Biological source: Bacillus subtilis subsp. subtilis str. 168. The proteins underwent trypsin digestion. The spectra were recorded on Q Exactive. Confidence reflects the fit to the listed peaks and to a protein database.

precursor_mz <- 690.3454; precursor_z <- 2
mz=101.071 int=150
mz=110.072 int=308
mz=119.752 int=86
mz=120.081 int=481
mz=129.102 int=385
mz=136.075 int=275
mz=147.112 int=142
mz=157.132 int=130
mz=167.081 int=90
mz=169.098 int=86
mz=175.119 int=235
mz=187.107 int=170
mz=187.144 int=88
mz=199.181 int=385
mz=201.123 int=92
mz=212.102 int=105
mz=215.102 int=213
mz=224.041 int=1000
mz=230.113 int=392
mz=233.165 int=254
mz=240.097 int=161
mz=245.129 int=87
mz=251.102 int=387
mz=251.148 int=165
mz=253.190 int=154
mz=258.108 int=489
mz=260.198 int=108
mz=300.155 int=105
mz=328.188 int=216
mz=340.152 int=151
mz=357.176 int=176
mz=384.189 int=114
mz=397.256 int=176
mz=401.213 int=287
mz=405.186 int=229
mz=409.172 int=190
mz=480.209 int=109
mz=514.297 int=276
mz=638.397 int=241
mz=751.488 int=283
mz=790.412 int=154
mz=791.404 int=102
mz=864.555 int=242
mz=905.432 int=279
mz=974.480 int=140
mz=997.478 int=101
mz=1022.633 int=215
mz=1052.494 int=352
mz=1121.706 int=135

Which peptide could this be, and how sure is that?
VDLFDFELPER, probability 99%

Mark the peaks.
175.119 = y1, 401.213 = y3, 514.297 = y4, 790.412 = y6, 905.432 = y7, 1052.494 = y8, 215.102 = b2, 328.188 = b3, 384.189 = y3-NH3, 187.107 = a2, 120.081 = F immonium

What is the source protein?
S-adenosylmethionine:tRNA ribosyltransferase-isomerase (queA, O32054), residues 3 to 13.

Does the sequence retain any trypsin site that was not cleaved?
None were missed.